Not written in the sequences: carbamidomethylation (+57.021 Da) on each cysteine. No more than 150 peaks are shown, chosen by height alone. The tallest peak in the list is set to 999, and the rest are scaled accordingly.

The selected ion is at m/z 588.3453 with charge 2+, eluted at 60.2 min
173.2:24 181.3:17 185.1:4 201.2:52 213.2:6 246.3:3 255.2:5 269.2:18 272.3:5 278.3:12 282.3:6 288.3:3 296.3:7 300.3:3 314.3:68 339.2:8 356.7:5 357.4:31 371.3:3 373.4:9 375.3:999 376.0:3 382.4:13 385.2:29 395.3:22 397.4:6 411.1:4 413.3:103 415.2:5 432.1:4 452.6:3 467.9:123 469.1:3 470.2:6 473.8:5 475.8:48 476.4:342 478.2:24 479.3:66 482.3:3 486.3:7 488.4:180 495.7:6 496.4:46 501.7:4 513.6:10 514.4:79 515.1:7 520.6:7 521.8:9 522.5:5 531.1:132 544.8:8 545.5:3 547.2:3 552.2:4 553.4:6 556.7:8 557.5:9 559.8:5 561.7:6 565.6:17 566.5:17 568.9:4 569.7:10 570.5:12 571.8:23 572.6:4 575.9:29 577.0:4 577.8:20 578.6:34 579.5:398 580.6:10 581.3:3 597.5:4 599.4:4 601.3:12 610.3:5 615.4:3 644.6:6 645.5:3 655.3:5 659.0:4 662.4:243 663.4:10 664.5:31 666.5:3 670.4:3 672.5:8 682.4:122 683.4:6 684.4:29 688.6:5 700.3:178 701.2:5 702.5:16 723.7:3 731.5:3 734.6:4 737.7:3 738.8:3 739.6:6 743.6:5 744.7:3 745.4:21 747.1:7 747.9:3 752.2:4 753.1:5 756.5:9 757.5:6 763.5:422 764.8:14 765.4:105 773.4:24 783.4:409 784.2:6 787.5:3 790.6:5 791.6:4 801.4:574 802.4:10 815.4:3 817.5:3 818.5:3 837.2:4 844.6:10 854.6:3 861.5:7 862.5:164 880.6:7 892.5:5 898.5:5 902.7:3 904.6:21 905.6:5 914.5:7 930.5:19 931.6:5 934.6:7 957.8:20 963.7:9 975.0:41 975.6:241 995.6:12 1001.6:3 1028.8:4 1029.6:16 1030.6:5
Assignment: TVLVTWTPPR[Label:13C(6)]
Probability: 99%
Mods: a heavy SILAC label on R10
Bond coverage: 6 of 9
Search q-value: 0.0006
Protein match: Fibronectin (Fn1, P11276)
Residues: 1011-1020
Taxon: Mus musculus
Precursor neutral mass: 1174.676 Da
Order not shown by the fragments: T1-V2, P8-R10
Assigned peaks:
- 173.2: a2
- 201.2: b2
- 314.3: b3
- 357.4: y3-H2O
- 375.3: y3
- 385.2: a4
- 395.3: b4-H2O
- 413.3: b4
- 476.4: y4
- 479.3: y8-H2O^2
- 488.4: y8^2
- 496.4: b5-H2O
- 514.4: b5
- 579.5: precursor-H2O^2
- 662.4: y5
- 663.4: y5 isotope
- 682.4: b6-H2O
- 683.4: b6-H2O isotope
- 700.3: b6
- 701.2: b6 isotope
- 745.4: y6-H2O
- 763.5: y6
- 773.4: a7
- 801.4: b7
- 802.4: b7 isotope
- 862.5: y7
- 975.6: y8

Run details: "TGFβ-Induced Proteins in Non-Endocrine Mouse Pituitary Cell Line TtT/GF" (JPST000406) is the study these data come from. The sample was obtained from Mus musculus. Sample conditions: strain: TtT/GF; material: cultured cells; silac mix: vehicle (light) and TGFβ (heavy); fraction: fraction 22. Digested with trypsin. The experiment used LTQ Orbitrap as its mass spectrometer. Fragment tolerance: 0.5 m/z.